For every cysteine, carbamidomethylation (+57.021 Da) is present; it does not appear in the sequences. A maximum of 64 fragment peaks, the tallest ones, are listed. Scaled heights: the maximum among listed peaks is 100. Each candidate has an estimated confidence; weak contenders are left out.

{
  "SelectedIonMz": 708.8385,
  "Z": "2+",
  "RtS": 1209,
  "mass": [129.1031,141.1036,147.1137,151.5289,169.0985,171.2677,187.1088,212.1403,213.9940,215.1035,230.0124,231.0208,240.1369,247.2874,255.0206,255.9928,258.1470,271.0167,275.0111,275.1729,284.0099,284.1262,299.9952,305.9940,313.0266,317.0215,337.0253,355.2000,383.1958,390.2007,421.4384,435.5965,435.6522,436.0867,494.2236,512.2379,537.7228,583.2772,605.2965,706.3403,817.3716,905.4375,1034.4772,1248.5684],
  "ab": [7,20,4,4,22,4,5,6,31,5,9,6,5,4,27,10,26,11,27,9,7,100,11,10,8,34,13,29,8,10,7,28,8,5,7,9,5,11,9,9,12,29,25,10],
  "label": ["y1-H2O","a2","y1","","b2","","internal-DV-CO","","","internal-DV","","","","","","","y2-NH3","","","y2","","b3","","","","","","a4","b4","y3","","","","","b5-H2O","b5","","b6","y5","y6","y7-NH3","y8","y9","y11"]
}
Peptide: PADVEAQTTNDQK [99%]
PTMs: none
Molecular formula: C57H93N17O25
Mass error: +6.8 ppm
Organism: Homo sapiens
Order not fixed by the main ion series: P1-A2, T9-N10

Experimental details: The sample material stems from Homo sapiens. Fragmentation | HCD.